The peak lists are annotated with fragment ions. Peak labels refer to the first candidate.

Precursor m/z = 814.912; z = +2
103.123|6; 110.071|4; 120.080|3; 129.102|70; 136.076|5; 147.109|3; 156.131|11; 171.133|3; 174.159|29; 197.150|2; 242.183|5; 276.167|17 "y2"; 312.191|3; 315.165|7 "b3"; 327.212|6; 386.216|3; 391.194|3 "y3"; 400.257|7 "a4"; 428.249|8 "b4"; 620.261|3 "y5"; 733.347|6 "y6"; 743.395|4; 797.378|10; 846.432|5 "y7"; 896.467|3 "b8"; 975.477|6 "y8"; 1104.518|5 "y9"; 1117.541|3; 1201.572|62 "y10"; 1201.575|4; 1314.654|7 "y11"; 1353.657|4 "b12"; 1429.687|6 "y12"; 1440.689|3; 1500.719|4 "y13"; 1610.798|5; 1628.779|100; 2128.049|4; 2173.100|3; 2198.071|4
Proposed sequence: KADLPEEILNDDTR
Confidence in the match: 99%
PTMs: none; Theoretical neutral mass: 1627.8053 Da; Matched intensity: 34%; Bonds covered: 11 of 13; Stretches of unproven order: N10-D11, T13-R14

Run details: Digest: trypsin.